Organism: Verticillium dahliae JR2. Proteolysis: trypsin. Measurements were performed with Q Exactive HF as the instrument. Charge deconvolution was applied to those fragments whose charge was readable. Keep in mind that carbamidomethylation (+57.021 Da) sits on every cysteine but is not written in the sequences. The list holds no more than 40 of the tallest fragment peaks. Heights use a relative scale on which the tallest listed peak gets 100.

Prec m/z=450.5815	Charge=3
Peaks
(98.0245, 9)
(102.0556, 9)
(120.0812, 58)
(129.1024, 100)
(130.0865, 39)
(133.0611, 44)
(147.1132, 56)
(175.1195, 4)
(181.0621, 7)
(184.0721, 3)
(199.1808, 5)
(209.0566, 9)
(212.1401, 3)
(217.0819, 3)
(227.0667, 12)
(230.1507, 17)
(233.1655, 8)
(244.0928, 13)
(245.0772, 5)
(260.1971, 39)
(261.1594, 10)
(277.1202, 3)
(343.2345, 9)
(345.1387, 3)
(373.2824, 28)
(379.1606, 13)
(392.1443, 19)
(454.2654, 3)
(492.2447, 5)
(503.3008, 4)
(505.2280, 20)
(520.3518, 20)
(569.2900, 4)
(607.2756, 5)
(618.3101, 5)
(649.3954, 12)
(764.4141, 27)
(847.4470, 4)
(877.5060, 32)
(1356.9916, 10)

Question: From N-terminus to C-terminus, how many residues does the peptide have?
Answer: 11 amino acid residues.

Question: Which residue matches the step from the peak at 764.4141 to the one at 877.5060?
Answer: The separation is 113.0919, consistent with leucine or isoleucine (L/I) at residue mass 113.0841.

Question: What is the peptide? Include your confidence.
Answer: DQTKIDEFLIK [0.99]

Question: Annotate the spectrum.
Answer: {"102.0556": "immonium E", "120.0812": "immonium F", "129.1024": "y(1)-H2O", "130.0865": "y(1)-NH3", "147.1132": "y(1)", "212.1401": "internal TK-H2O", "217.0819": "internal DE-CO", "227.0667": "b(2)-NH3", "230.1507": "internal TK", "233.1655": "internal FL-CO", "244.0928": "b(2)", "245.0772": "internal DE", "260.1971": "y(2)", "261.1594": "internal FL", "277.1202": "internal EF", "343.2345": "internal TKI", "345.1387": "b(3)", "373.2824": "y(3)", "392.1443": "internal DEF", "503.3008": "y(8)²⁺", "505.2280": "internal IDEF", "520.3518": "y(4)", "569.2900": "b(5)-NH3", "649.3954": "y(5)", "764.4141": "y(6)", "877.5060": "y(7)"}